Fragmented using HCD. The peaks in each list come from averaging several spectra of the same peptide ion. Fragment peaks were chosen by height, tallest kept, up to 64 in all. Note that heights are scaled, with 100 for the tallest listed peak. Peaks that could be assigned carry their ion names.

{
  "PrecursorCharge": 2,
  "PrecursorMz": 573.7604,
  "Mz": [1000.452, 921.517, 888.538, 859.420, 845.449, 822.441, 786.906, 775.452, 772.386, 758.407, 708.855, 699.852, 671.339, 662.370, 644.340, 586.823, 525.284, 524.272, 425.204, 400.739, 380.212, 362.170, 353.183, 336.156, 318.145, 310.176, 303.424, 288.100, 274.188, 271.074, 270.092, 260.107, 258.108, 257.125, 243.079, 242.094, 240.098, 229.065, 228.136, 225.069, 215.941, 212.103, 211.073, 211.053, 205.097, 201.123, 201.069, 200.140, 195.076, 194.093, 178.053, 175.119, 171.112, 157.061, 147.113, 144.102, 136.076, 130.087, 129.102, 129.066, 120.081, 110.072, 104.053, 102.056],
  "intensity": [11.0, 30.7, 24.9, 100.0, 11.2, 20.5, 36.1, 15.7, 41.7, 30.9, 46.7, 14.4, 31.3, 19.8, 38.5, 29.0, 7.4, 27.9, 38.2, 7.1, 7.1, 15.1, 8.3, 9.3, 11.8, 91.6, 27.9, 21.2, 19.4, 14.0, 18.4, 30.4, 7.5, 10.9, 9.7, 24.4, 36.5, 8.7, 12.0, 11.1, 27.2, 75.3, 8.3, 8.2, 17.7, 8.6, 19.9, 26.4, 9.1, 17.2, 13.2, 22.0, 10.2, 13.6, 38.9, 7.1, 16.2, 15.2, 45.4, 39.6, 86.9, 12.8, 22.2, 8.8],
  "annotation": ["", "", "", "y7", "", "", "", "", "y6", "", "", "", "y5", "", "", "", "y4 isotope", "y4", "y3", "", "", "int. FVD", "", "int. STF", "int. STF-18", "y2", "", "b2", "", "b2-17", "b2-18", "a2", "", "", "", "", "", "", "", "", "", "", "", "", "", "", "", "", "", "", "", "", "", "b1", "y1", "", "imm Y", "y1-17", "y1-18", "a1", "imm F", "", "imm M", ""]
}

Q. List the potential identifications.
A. (ac)-NMSTFVDYK
Probability correct: 99%

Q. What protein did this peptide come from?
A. Putative outer membrane porin protein NmpC (nmpC, P21420), residues 328 to 336.